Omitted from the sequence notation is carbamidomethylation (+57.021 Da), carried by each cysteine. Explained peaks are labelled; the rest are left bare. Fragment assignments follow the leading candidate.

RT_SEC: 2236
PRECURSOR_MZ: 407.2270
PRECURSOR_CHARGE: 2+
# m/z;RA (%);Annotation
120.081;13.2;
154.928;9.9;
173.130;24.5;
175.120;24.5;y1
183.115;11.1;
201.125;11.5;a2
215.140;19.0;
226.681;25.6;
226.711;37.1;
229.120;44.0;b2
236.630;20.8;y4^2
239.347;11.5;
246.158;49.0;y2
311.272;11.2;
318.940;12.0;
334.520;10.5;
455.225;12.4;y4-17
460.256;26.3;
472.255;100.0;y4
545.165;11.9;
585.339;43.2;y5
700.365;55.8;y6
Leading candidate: IDLPEAR, probability 99%
Elemental formula: C35H60N10O12
Mass error: +0.3 ppm
Organism: Homo sapiens
Neutral mass: 812.439 Da

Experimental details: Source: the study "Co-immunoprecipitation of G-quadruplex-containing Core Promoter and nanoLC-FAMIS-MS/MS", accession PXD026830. The sample is from Homo sapiens. The study asks how G-quadruplex structures in core promoter DNA influence transcription by identifying nuclear proteins that bind a biotin-labeled G4-forming core promoter DNA. Pull-downs with HEK293T nuclear extract were done with or without the G4-stabilizing ligand TMPyP4 (20 µM). Sample conditions: strain: HEK293T; material: nuclear extract; extract: pull-down with biotinylated G4-containing core promoter DNA; treatment: vehicle (DMSO). Proteolysis: trypsin. The measurements used Orbitrap Exploris 480 as the mass spectrometer and HCD for fragmentation.